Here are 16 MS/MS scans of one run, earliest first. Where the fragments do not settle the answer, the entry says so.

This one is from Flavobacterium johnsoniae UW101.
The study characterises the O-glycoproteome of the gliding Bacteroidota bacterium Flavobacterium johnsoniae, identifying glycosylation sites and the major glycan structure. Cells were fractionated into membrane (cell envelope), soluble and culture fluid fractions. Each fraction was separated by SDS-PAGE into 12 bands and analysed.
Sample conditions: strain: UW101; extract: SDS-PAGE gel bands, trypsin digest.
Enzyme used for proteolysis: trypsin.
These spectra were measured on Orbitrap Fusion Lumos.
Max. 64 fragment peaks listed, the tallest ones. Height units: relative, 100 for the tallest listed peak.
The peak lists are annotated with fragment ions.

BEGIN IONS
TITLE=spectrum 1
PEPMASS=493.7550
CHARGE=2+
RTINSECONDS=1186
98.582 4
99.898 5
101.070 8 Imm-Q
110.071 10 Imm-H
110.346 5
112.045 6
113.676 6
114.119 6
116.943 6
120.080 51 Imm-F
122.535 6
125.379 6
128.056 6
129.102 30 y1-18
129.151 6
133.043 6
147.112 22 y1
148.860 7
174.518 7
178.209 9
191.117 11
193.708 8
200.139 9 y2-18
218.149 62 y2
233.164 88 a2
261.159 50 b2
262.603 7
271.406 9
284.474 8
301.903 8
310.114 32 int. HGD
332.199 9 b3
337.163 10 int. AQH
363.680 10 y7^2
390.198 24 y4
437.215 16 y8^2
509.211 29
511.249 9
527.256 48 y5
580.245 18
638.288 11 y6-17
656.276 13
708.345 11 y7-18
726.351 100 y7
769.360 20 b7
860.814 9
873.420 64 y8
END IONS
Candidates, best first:
#1 IFAQHGDAK: confident, 99%
Modified residues: none | Chemical formula: C44H67N13O13 | Bond coverage: 7 of 8 | Peptide ends: one end was not made by the enzyme | Residues whose order the peaks leave open: G6-D7

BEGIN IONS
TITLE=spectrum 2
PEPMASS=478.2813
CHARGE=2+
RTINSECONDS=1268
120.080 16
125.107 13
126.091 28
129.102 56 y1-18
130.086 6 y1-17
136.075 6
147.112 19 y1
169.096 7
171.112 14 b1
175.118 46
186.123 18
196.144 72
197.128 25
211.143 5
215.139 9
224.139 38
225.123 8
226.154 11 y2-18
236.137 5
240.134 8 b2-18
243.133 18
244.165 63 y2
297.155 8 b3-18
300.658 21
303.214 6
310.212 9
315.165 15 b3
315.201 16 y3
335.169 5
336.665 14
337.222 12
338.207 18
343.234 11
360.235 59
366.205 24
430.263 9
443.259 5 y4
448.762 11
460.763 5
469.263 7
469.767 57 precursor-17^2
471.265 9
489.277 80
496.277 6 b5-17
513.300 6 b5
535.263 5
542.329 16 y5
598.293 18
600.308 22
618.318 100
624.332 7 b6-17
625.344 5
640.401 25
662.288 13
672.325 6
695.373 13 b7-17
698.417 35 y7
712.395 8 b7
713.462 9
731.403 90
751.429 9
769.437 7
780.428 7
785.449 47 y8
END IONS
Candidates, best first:
#1 (ac)-KSGVVQAPK: probable, 90%
Modified residues: acetylation on the N-terminus | Chemical formula: C42H74N12O13 | Bond coverage: 8 of 8 | Residues whose order the peaks leave open: none

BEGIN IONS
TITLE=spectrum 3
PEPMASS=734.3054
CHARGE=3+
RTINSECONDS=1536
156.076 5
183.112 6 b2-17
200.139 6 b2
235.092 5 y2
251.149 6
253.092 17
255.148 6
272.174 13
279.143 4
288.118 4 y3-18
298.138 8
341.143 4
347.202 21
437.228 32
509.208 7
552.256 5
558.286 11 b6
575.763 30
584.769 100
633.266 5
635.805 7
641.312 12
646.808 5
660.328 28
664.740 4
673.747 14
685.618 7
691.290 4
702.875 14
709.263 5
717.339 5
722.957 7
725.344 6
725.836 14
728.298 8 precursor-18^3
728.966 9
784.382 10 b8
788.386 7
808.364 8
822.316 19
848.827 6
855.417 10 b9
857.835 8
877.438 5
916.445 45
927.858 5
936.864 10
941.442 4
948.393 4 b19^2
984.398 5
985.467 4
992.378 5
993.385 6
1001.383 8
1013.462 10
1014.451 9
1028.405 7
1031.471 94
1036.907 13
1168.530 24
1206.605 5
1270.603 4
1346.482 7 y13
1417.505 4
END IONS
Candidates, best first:
#1 KAEGTAPEAPAAESESTTEASE and a calcium ion in place of two protons (+37.947 Da), position not fixed by the fragments: possible, 40%

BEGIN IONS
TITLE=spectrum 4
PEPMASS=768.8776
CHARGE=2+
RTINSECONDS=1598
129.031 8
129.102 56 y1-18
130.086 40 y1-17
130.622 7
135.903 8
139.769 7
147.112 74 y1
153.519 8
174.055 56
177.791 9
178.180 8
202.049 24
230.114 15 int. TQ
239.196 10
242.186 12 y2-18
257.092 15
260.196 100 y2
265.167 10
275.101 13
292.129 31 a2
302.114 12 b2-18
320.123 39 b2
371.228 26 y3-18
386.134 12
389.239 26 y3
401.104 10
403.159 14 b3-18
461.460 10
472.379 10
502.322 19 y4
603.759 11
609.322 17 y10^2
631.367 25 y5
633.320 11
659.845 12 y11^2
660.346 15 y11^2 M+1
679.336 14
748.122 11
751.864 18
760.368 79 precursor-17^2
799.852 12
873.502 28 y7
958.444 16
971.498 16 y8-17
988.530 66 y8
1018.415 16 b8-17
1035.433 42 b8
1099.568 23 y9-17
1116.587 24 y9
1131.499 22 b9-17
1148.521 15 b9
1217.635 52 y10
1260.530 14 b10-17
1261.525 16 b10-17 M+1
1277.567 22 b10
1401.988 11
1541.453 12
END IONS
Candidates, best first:
#1 W(diox)TTQDNKEIELK: probable, 90%
Modified residues: dioxidation on W1 | Chemical formula: C66H105N17O25 | Bond coverage: 10 of 11 | Residues whose order the peaks leave open: N6-K7

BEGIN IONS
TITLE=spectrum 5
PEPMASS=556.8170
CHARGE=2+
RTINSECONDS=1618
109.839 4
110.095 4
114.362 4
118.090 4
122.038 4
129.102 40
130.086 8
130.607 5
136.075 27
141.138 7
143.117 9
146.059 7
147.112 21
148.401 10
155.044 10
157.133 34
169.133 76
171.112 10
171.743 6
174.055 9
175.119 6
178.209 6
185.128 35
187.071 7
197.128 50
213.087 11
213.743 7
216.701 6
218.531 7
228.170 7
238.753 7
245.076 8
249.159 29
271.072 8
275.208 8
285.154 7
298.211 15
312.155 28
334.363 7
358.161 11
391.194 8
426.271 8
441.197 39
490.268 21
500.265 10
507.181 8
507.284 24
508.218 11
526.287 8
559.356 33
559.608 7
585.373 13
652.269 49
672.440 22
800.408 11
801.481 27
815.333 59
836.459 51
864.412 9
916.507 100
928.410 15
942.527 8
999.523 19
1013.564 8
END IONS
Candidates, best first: unassigned

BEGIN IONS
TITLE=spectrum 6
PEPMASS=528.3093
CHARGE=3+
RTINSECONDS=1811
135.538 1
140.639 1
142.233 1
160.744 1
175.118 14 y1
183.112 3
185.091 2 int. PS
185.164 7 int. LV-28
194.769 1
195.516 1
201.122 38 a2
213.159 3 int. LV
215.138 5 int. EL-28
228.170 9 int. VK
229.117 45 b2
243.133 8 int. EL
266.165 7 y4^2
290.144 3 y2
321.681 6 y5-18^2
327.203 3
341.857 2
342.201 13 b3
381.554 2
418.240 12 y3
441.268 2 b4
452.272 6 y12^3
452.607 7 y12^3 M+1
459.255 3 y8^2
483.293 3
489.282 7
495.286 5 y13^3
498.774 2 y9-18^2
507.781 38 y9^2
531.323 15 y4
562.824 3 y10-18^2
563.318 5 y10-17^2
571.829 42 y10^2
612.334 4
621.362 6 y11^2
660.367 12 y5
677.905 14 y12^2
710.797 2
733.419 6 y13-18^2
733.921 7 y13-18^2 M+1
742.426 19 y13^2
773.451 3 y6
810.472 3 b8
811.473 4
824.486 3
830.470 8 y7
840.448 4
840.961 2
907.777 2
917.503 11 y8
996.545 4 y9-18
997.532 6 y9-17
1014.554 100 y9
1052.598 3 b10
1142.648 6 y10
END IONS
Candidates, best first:
#1 VELVKPSGLELKDR: confident, 99%
Modified residues: none | Chemical formula: C70H123N19O22 | Bond coverage: 13 of 13 | Peptide ends: one end was not made by the enzyme | Residues whose order the peaks leave open: none

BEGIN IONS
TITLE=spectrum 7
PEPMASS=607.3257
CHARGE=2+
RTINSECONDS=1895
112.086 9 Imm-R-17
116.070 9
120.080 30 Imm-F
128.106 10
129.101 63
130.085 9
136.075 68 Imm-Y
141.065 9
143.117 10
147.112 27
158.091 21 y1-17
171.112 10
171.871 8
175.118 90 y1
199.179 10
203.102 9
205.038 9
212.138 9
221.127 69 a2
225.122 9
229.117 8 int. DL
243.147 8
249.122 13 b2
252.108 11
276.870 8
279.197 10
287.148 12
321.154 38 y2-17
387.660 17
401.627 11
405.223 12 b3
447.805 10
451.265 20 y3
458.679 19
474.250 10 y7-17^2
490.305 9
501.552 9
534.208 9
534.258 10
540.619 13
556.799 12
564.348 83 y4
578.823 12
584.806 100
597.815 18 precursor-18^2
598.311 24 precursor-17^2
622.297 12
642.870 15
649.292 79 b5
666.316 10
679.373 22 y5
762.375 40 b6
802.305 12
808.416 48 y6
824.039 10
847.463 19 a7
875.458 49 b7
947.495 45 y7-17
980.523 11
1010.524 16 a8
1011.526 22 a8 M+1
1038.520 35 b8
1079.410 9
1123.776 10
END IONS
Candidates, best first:
#1 TFREDLLYR at M+1: probable, 90%
Modified residues: none | Chemical formula: C55H85N15O16 | Bond coverage: 7 of 8 | Residues whose order the peaks leave open: T1-F2

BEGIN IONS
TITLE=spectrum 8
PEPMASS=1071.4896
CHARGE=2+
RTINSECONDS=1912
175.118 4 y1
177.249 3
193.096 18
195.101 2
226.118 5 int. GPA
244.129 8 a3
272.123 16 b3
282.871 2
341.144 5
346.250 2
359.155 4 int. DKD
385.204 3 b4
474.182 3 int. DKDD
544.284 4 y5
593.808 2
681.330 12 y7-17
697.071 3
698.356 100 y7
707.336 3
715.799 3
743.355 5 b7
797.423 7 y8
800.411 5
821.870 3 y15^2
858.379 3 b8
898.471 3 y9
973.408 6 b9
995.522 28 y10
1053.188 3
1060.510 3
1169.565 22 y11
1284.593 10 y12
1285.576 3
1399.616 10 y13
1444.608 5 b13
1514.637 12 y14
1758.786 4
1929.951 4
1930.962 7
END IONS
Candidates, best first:
#1 DGVLDKDDDC(pam)PTVPGPASNR: probable, 90%
Modified residues: propionamide on C10 | Chemical formula: C87H140N26O35S | Bond coverage: 13 of 19 | Residues whose order the peaks leave open: D1-V3, P14-G15, P16-N19

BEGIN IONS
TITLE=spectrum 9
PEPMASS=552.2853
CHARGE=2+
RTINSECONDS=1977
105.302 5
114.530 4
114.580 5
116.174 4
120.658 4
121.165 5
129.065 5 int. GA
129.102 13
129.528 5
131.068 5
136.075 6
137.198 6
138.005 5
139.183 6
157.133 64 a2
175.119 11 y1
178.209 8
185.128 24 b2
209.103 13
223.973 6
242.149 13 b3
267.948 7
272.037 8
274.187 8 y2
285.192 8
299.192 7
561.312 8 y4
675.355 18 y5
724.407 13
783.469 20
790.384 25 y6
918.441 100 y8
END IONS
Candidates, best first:
#1 ALGADNWTVR at M+1: confident, 99%
Modified residues: none | Chemical formula: C48H75N15O15 | Bond coverage: 7 of 9 | Residues whose order the peaks leave open: A1-L2, W7-T8

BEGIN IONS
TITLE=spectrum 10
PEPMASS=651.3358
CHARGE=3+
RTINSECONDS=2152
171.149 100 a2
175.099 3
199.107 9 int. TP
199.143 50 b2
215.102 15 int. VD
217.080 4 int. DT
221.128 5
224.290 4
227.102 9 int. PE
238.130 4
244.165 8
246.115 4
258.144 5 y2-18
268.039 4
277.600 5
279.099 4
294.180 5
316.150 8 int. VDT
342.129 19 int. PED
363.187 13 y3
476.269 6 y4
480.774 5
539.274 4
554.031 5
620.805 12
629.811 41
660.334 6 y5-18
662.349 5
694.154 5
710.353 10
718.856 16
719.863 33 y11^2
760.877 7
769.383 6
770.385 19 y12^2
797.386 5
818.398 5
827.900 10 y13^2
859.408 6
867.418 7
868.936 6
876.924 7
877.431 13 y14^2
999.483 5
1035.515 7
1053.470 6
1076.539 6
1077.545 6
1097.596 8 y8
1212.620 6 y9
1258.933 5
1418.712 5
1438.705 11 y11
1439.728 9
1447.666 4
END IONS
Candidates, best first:
#1 VVVDTPEDYKKW(ox)LSEK: unlikely, 30%

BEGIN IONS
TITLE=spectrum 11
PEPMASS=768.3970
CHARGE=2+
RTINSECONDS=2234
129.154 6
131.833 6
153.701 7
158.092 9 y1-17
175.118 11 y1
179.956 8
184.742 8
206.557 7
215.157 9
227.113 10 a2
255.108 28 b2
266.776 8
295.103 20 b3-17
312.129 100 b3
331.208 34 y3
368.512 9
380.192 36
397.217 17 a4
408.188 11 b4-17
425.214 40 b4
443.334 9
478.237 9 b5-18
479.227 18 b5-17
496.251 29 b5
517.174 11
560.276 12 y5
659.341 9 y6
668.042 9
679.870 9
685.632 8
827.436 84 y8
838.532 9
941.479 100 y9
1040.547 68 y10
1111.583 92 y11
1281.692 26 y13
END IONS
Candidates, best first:
#1 (+26)-NNGLAVNPAVNDVGR: likely, 65%

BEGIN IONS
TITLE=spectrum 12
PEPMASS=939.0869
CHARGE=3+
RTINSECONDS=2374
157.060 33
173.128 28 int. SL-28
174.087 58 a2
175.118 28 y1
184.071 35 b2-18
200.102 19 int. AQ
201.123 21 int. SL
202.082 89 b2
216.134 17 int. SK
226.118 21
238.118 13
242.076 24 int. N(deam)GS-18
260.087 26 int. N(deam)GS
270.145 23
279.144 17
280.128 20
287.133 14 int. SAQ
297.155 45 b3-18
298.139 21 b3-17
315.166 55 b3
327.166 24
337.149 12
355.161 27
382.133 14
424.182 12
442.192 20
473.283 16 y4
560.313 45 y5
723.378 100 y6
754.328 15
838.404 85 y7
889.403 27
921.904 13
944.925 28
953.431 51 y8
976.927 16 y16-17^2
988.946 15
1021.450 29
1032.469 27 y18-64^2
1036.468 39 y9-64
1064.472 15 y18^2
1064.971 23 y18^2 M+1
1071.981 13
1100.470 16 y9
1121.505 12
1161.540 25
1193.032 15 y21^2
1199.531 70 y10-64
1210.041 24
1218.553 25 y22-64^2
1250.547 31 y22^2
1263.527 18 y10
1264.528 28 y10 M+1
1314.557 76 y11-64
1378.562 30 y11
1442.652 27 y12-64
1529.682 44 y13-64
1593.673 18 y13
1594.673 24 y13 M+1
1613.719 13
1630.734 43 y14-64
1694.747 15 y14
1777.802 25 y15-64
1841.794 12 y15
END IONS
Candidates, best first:
#1 NSLN(deam)GSLSAQFTSKDYM(ox)DDYSANLR at M+1: likely, 75%
#2 NSLNGSLSAQ(deam)FTSKDYM(ox)DDYSANLR at M+1: unlikely, 15%

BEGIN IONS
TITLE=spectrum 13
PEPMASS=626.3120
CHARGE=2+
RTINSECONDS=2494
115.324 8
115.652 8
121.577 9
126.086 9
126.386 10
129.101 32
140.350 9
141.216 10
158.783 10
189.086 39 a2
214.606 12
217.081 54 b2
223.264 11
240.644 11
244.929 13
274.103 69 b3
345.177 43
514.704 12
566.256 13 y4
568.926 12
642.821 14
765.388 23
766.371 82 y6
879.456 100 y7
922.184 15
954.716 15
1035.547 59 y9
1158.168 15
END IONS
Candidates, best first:
#1 SEGVISLN(deam)EFR: probable, 95%
Modified residues: deamidation on N8 | Chemical formula: C54H86N14O20 | Bond coverage: 5 of 10 | Residues whose order the peaks leave open: S1-E2, S6-L7, N8-R11

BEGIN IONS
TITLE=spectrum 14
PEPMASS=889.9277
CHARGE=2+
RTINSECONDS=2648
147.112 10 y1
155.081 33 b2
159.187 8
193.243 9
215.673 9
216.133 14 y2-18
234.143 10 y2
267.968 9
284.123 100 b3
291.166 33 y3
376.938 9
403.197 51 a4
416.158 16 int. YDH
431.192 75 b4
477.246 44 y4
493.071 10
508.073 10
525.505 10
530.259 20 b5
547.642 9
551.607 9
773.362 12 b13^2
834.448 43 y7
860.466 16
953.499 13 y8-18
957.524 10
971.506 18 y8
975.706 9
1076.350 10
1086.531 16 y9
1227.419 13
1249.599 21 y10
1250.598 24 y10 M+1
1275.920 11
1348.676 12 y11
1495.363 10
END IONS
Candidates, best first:
#1 (+26)-AGEFVYDHPFLWGSK: probable, 90%
Modified residues: an acetaldehyde adduct on the N-terminus | Bond coverage: 11 of 14 | Residues whose order the peaks leave open: A1-G2, P9-L11

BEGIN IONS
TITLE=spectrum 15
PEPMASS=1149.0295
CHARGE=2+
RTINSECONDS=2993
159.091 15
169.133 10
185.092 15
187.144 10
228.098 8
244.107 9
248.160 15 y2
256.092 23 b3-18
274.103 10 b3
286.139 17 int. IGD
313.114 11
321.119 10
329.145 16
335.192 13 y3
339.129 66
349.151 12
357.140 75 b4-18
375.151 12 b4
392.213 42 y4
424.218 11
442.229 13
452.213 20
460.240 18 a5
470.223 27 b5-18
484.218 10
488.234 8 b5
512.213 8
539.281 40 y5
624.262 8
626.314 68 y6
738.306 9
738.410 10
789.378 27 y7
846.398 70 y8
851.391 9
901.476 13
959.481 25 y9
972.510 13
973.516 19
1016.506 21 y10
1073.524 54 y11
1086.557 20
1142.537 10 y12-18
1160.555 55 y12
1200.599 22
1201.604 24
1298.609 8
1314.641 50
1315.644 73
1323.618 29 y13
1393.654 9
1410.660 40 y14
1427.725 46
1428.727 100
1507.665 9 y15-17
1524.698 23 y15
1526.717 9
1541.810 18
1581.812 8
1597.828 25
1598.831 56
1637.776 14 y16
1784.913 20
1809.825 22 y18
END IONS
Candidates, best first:
#1 N(deam)GTTIGDLNSYSGGLGYSFGSTK: probable, 95%
Modified residues: deamidation on N1 | Chemical formula: C99H149N25O38 | Bond coverage: 18 of 22 | Residues whose order the peaks leave open: N1-T3, G6-D7, T22-K23

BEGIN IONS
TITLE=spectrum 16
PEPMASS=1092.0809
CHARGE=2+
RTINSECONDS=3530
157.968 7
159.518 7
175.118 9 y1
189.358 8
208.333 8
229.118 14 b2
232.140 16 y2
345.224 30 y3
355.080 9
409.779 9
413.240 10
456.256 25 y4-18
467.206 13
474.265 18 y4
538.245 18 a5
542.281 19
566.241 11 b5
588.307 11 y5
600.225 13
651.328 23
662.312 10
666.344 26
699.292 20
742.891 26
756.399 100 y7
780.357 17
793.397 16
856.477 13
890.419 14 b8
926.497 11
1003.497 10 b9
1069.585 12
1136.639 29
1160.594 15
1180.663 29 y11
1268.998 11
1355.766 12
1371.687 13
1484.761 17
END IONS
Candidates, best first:
#1 DLIEAIPNLPITLPANELGR + an aluminium ion in place of three protons (+23.958 Da) (site open): probable, 90%